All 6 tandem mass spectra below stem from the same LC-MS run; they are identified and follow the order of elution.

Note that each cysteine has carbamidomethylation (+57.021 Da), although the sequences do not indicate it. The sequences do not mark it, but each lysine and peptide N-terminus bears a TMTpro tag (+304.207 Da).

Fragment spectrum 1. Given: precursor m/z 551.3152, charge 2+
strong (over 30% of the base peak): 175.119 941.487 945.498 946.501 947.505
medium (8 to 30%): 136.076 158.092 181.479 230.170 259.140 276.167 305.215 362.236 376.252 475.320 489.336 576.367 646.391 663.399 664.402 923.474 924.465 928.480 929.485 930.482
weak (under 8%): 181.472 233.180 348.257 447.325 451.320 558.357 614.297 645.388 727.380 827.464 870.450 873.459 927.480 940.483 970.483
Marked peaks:
  175.119 y1
  276.167 y2
  376.252 b1
  489.336 b2
  576.367 b3
  663.399 b4
  158.092 y1-17
  259.140 y2-17
  558.357 b3-18
  645.388 b4-18
  348.257 a1
  136.076 imm(Y)
  305.215 cleaved tag
Match: ALSSYTR
Chance of being right: 99%
Modifications: only the fixed ones
Bonds covered: 6 of 6
Source protein: Acetyl-CoA acetyltransferase, mitochondrial (Acat1, Q8QZT1)
Precursor neutral mass: 1100.616 Da
Peptide ends: one end was not made by the enzyme
Order taken from the database: none

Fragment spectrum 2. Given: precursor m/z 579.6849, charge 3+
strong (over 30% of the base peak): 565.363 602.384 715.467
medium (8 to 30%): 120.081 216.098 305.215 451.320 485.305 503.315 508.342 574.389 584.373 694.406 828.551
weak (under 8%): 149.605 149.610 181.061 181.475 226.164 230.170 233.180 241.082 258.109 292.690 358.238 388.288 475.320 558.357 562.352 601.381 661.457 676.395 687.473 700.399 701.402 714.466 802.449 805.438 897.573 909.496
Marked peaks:
  451.320 y1
  226.164 y1^2
  508.342 y2
  565.363 y3
  694.406 y4
  909.496 y6
  503.315 b2
  602.384 b3
  715.467 b4
  828.551 b5
  676.395 y4-18
  805.438 y5-17
  485.305 b2-18
  584.373 b3-18
  897.573 b6-18
  475.320 a2
  574.389 a3
  687.473 a4
  216.098 internal SQ
  258.109 internal QE
  305.215 cleaved tag
Match: PTVIISQEGGK
Chance of being right: 99%
Modifications: only the fixed ones
Bonds covered: 8 of 10
Source protein: Fatty acid-binding protein, brain (Fabp7, P51880)
Precursor neutral mass: 1736.033 Da
Order taken from the database: P1-T2, S6-Q7

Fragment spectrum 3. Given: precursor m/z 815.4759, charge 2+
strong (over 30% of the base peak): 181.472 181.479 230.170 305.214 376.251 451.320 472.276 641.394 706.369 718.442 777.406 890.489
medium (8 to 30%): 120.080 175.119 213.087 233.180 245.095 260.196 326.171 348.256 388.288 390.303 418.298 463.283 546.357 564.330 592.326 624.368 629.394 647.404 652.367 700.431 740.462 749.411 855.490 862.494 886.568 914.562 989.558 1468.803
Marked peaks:
  451.320 y1
  641.394 y2
  740.462 y3
  376.251 b1
  463.283 b2
  592.326 b3
  706.369 b4
  777.406 b5
  890.489 b6
  989.558 b7
  624.368 y2-17
  348.256 a1
  564.330 a3
  749.411 a5
  862.494 a6
  305.214 cleaved tag
Match: ASENAIVW[Trp->Kynurenin]K
Chance of being right: 90%
Modifications: oxidation to kynurenine on W8
Bonds covered: 8 of 8
Precursor neutral mass: 1628.937 Da
Order taken from the database: none

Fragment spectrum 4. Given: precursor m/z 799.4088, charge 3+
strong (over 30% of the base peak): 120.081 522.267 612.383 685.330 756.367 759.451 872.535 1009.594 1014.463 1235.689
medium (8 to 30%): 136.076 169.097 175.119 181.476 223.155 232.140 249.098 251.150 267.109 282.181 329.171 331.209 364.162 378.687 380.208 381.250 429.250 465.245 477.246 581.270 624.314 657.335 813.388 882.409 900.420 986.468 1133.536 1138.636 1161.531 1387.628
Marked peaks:
  175.119 y1
  232.140 y2
  331.209 y3
  612.383 y6
  759.451 y7
  872.535 y8
  1009.594 y9
  1138.636 y10
  1235.689 y11
  465.245 b1
  522.267 b2
  685.330 b3
  756.367 b4
  813.388 b5
  900.420 b6
  1014.463 b7
  1161.531 b8
  1387.628 b10
  882.409 b6-18
  657.335 a3
  986.468 a7
  1133.536 a8
  169.097 internal PA
  223.155 internal HI-28
  249.098 internal EH-18
  251.150 internal HI
  267.109 internal EH
  282.181 internal PAL
  364.162 internal PEH
  381.250 internal PALV
  429.250 internal IFPA
  477.246 internal PEHI
  624.314 internal PEHIF
  120.081 imm(F)
  136.076 imm(Y)
Match: CGYAGSNFPEHIFPALVGR
Chance of being right: 99%
Modifications: only the fixed ones
Bonds covered: 16 of 18
Precursor neutral mass: 2395.205 Da
Order taken from the database: P14-L16

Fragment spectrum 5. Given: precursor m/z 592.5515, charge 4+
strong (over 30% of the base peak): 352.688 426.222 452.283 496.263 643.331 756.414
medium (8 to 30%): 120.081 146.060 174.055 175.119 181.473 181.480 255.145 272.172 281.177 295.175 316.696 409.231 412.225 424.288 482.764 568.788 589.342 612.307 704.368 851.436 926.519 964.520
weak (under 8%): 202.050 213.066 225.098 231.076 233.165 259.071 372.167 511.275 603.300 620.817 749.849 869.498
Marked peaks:
  175.119 y1
  272.172 y2
  409.231 y3
  496.263 y4
  643.331 y5
  756.414 y6
  869.498 y7
  926.519 y8
  452.283 b1
  589.342 b2
  295.175 b2^2
  704.368 b3
  352.688 b3^2
  851.436 b4
  426.222 b4^2
  964.520 b5
  482.764 b5^2
  511.275 b6^2
  568.788 b7^2
  612.307 b8^2
  749.849 b10^2
  255.145 y2-17
  603.300 b8-18^2
  424.288 a1
  225.098 internal SH
  372.167 internal FSH
  120.081 imm(F)
Match: FHDFLGDSW[Dioxidation]GILFSHPR
Chance of being right: 90%
Modifications: dioxidation on W9
Bonds covered: 16 of 16
Precursor neutral mass: 2366.177 Da
Order taken from the database: none

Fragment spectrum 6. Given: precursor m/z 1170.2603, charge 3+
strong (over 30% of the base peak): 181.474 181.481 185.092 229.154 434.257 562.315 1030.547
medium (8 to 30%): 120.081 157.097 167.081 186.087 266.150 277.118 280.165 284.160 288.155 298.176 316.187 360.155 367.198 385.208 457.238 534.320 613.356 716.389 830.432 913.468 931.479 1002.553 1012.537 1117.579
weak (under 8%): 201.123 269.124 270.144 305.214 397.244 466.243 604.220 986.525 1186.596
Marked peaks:
  229.154 y2
  316.187 y3
  613.356 y6
  434.257 b1
  562.315 b2
  716.389 b4
  830.432 b5
  931.479 b6
  1030.547 b7
  1117.579 b8
  298.176 y3-18
  913.468 b6-18
  1012.537 b7-18
  1186.596 b9-18
  534.320 a2
  1002.553 a7
  157.097 internal PS-28
  167.081 internal PS-18
  185.092 internal PS
  186.087 internal GQ
  201.123 internal TV
  266.150 internal PSV-18
  269.124 internal PGN
  270.144 internal TVS-18
  277.118 internal FE
  284.160 internal PSV
  288.155 internal TVS
  360.155 internal DFP
  385.208 internal SLPS
  397.244 internal PSVL
  120.081 imm(F)
  305.214 cleaved tag
Match: EQPGNTVSSGQEDFPSVLFETAASLPSLSPL
Chance of being right: 90%
Modifications: only the fixed ones
Bonds covered: 10 of 30
Source protein: Reticulon-4 (Rtn4, Q99P72)
Precursor neutral mass: 3507.759 Da
Peptide ends: one end was not made by the enzyme
Order taken from the database: P3-G4, S9-L25, P26-L28, P30-L31

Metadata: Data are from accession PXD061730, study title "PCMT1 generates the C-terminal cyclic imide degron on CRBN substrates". The study covers Homo sapiens and Mus musculus. Experimental condition: run type: fraction series; material: hippocampus; tmt channels: wild type and Crbn knockout mice (4 each); fraction: 14. The digesting enzyme was trypsin. Precursors were fragmented using HCD; instrument: Orbitrap Eclipse.